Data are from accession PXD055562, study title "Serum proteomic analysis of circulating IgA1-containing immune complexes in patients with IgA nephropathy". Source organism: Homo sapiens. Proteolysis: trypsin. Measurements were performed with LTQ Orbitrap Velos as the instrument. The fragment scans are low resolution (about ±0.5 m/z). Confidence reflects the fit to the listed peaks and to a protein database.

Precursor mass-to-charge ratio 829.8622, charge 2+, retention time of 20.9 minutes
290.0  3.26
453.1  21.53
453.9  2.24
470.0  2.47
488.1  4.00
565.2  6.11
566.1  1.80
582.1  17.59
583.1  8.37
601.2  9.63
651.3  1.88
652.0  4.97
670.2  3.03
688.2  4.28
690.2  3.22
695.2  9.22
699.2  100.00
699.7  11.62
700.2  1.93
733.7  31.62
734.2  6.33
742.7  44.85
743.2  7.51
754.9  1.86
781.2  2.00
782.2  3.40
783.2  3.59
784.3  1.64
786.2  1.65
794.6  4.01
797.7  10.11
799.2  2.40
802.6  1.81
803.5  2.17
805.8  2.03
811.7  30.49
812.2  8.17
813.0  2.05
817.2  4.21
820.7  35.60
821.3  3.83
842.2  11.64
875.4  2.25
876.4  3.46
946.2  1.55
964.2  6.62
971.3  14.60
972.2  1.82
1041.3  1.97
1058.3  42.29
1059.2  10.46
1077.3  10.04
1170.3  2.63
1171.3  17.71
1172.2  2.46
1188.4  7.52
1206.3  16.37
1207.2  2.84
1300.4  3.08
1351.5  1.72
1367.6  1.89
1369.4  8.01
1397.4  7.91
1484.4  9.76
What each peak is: 290.0 [y2 +DR], 453.1 [y3 +Y], 582.1 [y4 +E], 695.2 [y5 +L], 842.2 [y6 +M(ox)], 971.3 [y7 +E], 1058.3 [y8 +S], 1171.3 [y9 +L], 1300.4 [y10 +E], 1397.4 [y11 +P], 699.2 [y11^2], 742.7 [y12^2 +S], 488.1 [b5], 601.2 [b6 +L], 688.2 [b7 +S], 817.2 [b8 +E], 964.2 [b9 +M(ox)], 1077.3 [b10 +L], 1206.3 [b11 +E], 1369.4 [b12 +Y], 565.2 [y4-17], 1041.3 [y8-17], 690.2 [y11-18^2], 733.7 [y12-18^2], 470.0 [b5-18], 670.2 [b7-18], 799.2 [b8-18], 946.2 [b9-18], 1188.4 [b11-18], 1351.5 [b12-18], 1484.4 [b13 or y12], 820.7 [precursor-18^2], 453.9 [y3+i], 566.1 [y4-17+i], 972.2 [y7+i], 1172.2 [y9+i], 1207.2 [b11+i]
Putative IDs:
* SSSPELSEM(ox)LEYDR, firm
Bond coverage: 11 of 13
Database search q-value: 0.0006
Species: Homo sapiens
Observed mass: 1657.710 Da
Residues whose order the peaks leave open: D13-R14